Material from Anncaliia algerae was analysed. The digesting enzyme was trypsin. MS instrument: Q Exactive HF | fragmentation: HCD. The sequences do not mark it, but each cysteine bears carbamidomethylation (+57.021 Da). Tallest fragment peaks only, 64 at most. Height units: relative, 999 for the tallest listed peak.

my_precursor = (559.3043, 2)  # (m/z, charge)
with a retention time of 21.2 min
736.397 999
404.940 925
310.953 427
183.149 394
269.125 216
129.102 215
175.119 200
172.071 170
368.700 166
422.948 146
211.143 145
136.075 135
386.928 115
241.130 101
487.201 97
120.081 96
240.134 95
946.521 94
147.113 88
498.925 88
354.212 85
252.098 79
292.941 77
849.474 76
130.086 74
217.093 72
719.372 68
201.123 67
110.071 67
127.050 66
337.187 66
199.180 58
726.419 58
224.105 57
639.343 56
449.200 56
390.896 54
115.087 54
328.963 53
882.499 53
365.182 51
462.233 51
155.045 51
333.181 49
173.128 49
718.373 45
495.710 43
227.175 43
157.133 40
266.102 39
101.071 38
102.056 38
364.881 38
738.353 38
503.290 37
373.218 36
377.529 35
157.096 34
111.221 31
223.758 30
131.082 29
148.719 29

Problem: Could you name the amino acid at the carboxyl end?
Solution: Arginine, written R.

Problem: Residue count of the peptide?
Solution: Length: 10 residues.

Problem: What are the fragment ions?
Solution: y1 at 175.119, y5 at 639.343, y6 at 736.397, y6++ at 368.700, y7 at 849.474, y8 at 946.521, b2 at 172.071, b3 at 269.125, y6-NH3 at 719.372, b2-NH3 at 155.045, b3-NH3 at 252.098, b4-NH3 at 365.182, b5-NH3 at 462.233, a3 at 241.130, int PSTY at 449.200, imm. Y at 136.075

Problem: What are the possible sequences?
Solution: GNPLPSTYLR (secure)

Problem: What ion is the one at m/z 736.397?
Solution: It is y6 at m/z 736.397: the last 6 residues (PSTYLR), charge 1+.

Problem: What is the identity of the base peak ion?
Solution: The signal at m/z 736.397 is annotated y6: the last 6 residues (PSTYLR), charge 1+.

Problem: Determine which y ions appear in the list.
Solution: y1, y5, y6, y7 and y8.